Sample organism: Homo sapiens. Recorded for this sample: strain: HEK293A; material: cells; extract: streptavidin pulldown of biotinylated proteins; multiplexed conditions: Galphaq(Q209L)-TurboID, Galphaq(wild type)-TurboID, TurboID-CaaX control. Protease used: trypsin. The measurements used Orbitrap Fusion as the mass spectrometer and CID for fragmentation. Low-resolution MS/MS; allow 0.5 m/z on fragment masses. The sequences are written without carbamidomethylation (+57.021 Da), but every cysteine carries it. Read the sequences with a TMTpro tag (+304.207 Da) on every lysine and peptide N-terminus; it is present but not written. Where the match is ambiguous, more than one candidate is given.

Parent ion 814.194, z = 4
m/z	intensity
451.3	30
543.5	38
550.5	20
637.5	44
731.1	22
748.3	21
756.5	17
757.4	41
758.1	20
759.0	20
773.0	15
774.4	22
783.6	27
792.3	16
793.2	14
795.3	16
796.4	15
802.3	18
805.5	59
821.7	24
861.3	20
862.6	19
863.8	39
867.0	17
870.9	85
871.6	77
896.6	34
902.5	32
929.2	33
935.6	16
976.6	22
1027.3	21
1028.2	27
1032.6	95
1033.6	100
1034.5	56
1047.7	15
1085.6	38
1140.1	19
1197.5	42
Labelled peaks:
451.3,y_1
550.5,y_2
637.5,y_3
774.4,y_4
861.3,y_5
976.6,y_6
543.5,b_4²⁺
821.7,b_9²⁺
870.9,b_10²⁺
1047.7,b_13²⁺
1197.5,b_16²⁺
902.5,b_19³⁺
756.5,y_4-H2O
Best match: TCSKPSENEVPQQAIDSHSVK (very strong)
Mods: only the fixed ones | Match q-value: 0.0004 | Observed mass: 3252.747 Da | Residues whose order the peaks leave open: T1-K4, P5-E9, P11-Q13, A14-I15